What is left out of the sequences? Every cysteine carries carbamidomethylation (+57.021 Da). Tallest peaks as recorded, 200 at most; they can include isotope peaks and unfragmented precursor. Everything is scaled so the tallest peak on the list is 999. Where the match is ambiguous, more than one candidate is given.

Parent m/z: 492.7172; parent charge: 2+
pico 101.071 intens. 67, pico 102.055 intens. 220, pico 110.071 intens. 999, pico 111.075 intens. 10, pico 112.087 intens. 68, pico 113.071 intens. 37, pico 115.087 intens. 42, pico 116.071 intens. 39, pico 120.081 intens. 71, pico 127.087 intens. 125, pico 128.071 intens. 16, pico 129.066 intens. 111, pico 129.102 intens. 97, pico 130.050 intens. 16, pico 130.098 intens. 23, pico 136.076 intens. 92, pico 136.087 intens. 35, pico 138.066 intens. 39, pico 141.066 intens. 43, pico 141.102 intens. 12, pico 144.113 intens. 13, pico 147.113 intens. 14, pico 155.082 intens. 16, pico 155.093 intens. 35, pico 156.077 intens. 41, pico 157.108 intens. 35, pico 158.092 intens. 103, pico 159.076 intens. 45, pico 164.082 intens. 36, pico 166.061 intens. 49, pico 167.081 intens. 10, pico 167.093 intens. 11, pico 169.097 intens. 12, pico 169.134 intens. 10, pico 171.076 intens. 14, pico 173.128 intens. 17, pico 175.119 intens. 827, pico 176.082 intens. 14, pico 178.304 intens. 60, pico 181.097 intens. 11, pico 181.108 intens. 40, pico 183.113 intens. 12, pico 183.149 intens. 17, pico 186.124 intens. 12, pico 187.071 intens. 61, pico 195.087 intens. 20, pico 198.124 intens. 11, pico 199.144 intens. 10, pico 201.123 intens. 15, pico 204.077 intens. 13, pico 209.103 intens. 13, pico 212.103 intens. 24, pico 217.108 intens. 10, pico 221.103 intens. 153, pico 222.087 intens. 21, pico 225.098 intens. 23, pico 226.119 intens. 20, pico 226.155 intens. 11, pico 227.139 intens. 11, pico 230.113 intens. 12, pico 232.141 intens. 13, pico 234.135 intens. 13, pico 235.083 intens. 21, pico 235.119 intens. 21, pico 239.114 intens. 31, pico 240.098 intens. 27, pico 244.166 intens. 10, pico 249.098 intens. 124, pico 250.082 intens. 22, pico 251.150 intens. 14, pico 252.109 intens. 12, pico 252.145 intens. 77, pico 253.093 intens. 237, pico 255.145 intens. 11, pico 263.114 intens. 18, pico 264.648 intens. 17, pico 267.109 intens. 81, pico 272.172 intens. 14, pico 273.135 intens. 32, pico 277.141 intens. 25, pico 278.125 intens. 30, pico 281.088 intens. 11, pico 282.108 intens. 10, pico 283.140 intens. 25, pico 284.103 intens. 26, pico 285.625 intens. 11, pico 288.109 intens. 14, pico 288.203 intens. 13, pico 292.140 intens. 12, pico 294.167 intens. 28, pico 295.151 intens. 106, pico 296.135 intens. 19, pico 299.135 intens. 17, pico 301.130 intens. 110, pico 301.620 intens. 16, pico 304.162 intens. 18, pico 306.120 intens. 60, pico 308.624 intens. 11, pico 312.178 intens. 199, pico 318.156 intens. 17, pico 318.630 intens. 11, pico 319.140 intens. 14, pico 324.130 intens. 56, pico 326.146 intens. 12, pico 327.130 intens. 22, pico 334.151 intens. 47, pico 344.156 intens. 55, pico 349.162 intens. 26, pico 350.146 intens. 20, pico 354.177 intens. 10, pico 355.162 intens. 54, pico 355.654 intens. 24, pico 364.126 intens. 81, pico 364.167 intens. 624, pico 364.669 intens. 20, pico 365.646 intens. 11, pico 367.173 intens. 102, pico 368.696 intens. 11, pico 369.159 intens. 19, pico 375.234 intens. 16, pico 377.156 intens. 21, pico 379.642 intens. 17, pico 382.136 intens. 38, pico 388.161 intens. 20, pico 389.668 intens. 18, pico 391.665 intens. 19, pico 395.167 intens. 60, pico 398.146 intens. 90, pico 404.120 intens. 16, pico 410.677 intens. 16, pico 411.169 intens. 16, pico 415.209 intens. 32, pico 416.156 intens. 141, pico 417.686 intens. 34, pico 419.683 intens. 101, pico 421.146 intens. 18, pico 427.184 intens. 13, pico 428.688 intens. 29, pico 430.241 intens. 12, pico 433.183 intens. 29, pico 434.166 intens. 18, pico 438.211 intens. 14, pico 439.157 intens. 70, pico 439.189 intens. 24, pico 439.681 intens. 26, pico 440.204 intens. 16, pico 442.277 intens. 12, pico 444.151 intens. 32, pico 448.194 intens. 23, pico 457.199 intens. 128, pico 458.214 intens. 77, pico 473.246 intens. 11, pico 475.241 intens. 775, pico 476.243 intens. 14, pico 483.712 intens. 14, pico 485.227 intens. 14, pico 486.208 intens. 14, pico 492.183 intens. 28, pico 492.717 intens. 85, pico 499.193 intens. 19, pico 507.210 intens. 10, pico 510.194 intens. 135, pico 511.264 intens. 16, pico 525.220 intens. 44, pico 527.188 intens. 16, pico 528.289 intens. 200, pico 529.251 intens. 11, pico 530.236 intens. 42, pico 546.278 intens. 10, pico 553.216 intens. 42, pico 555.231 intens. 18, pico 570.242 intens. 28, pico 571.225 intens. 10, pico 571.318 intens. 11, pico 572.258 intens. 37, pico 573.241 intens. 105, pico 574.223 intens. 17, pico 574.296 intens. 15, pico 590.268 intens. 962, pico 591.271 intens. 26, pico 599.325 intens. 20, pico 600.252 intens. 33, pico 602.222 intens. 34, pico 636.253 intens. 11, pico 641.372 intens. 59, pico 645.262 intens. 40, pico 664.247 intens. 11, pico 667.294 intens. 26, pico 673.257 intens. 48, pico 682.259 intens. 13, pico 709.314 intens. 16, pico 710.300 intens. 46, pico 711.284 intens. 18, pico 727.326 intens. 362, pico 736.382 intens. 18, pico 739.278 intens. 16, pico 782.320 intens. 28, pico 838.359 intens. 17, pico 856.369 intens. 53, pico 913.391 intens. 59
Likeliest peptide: AGEHDYHR
Probability: 99%
PTMs: none
Chemical formula: C41H57N15O14
Precursor error: -1.1 ppm
Matched intensity: 70%
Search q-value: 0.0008
Precursor neutral mass: 983.420 Da
Specificity: one end was not made by the enzyme
Stretches of unproven order: none
Identified fragments:
175.119	y(1) +R
312.178	y(2) +H
475.241	y(3) +Y
590.268	y(4) +D
727.326	y(5) +H
364.167	y(5)++
856.369	y(6) +E
428.688	y(6)++
913.391	y(7) +G
457.199	y(7)++
129.066	b(2) +AG
395.167	b(4) +EH
510.194	b(5) +D
673.257	b(6) +Y
157.108	y(1)-H2O
158.092	y(1)-NH3
294.167	y(2)-H2O
295.151	y(2)-NH3
458.214	y(3)-NH3
572.258	y(4)-H2O
573.241	y(4)-NH3
709.314	y(5)-H2O
710.300	y(5)-NH3
355.162	y(5)-H2O++
355.654	y(5)-NH3++
838.359	y(6)-H2O
419.683	y(6)-H2O++
448.194	y(7)-H2O++
240.098	b(3)-H2O
377.156	b(4)-H2O
101.071	a(2)
230.113	a(3)
367.173	a(4)
645.262	a(6)
483.712	parent-H2O++
492.717	parent++
159.076	internal-GE-CO
187.071	internal-GE
225.098	internal-HD-CO
239.114	internal-EH-CO
249.098	internal-EH-H2O
253.093	internal-HD
267.109	internal-EH
273.135	internal-YH-CO
301.130	internal-YH
306.120	internal-GEH-H2O
324.130	internal-GEH
364.126	internal-EHD-H2O
382.136	internal-EHD
416.156	internal-HDY
439.157	internal-GEHD
553.216	internal-HDYH
102.055	immonium E
110.071	immonium H
112.087	immonium R-NH3
136.076	immonium Y
111.075	immonium H 13C
364.669	y(5)++ 13C
476.243	y(3) 13C
591.271	y(4) 13C

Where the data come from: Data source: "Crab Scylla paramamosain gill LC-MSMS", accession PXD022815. The biological material was derived from Scylla paramamosain. Enzyme used for proteolysis: trypsin. Fragmentation by HCD; spectra measured on Orbitrap Fusion Lumos.